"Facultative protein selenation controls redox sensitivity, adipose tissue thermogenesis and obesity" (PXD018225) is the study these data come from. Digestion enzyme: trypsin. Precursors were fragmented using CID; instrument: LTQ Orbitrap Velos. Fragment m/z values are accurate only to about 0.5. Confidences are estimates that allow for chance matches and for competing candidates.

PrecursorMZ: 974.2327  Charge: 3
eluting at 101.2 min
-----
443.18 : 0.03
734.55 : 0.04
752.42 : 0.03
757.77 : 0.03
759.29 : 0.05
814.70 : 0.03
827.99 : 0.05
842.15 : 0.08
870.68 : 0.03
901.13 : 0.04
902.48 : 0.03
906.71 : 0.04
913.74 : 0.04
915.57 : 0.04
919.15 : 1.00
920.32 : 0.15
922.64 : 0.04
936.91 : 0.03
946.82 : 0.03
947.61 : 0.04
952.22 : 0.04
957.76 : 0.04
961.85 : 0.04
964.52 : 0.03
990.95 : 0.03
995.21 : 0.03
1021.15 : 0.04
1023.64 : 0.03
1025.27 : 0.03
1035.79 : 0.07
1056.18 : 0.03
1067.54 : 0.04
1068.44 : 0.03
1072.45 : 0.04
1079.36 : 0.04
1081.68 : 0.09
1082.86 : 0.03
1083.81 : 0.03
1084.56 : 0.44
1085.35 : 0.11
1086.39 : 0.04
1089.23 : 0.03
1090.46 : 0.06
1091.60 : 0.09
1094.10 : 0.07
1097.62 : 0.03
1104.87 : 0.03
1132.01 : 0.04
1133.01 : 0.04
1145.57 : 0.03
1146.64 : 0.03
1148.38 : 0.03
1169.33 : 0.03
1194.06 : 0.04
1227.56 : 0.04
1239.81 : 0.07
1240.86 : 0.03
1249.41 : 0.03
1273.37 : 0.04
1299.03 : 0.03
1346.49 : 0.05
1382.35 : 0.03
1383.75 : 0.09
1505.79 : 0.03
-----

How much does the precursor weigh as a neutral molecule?
Result 2919.676 Da; calc: (m/z − 1.00728) × 3.

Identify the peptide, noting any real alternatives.
(+229.16)-NVTNTPIDPSGK(+229.16)FPFISLASK(+229.16)
ID confidence: 0.99

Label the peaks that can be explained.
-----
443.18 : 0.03 b2
734.55 : 0.04 y5
752.42 : 0.03 unknown
757.77 : 0.03 unknown
759.29 : 0.05 b5
814.70 : 0.03 unknown
827.99 : 0.05 unknown
842.15 : 0.08 b12++
870.68 : 0.03 y12++
901.13 : 0.04 unknown
902.48 : 0.03 unknown
906.71 : 0.04 unknown
913.74 : 0.04 unknown
915.57 : 0.04 b13++
919.15 : 1.00 y13++
920.32 : 0.15 unknown
922.64 : 0.04 unknown
936.91 : 0.03 unknown
946.82 : 0.03 unknown
947.61 : 0.04 unknown
952.22 : 0.04 unknown
957.76 : 0.04 unknown
961.85 : 0.04 unknown
964.52 : 0.03 unknown
990.95 : 0.03 unknown
995.21 : 0.03 unknown
1021.15 : 0.04 unknown
1023.64 : 0.03 unknown
1025.27 : 0.03 unknown
1035.79 : 0.07 unknown
1056.18 : 0.03 unknown
1067.54 : 0.04 b8-NH3
1068.44 : 0.03 unknown
1072.45 : 0.04 unknown
1079.36 : 0.04 unknown
1081.68 : 0.09 y16++
1082.86 : 0.03 unknown
1083.81 : 0.03 unknown
1084.56 : 0.44 b8
1085.35 : 0.11 unknown
1086.39 : 0.04 unknown
1089.23 : 0.03 unknown
1090.46 : 0.06 unknown
1091.60 : 0.09 y8
1094.10 : 0.07 b16++
1097.62 : 0.03 unknown
1104.87 : 0.03 unknown
1132.01 : 0.04 unknown
1133.01 : 0.04 unknown
1145.57 : 0.03 unknown
1146.64 : 0.03 unknown
1148.38 : 0.03 unknown
1169.33 : 0.03 unknown
1194.06 : 0.04 unknown
1227.56 : 0.04 unknown
1239.81 : 0.07 y19++
1240.86 : 0.03 unknown
1249.41 : 0.03 unknown
1273.37 : 0.04 b20++
1299.03 : 0.03 unknown
1346.49 : 0.05 unknown
1382.35 : 0.03 unknown
1383.75 : 0.09 unknown
1505.79 : 0.03 unknown
-----

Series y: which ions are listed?
y5, y8, y12, y13, y16 and y19.